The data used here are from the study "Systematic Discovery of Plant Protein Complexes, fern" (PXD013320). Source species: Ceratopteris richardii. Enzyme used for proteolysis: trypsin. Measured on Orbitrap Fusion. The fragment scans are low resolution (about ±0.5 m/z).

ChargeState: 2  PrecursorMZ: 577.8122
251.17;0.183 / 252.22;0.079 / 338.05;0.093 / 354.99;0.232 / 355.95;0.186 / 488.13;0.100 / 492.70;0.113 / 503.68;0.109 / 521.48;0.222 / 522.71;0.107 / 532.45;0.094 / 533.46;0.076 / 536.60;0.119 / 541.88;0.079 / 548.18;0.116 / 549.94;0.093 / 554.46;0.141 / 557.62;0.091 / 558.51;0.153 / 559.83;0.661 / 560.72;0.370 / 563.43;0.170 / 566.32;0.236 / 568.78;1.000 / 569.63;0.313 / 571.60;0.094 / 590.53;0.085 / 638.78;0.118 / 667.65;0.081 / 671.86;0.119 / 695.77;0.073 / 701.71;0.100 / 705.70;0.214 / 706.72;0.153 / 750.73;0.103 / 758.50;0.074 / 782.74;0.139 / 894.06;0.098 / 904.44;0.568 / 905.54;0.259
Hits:
1. LHSQSNIVEK 90%
Modified residues: none | Mass error: +0.6 ppm | Bonds covered: 4 of 9 | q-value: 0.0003 | Order not shown by the fragments: Q4-N6, I7-K10
Interpreted peaks:
- 488.13: y4
- 904.44: y8
- 521.48: y9++
- 251.17: b2
- 338.05: b3
- 568.78: precursor-H2O++
- 905.54: y8 isotope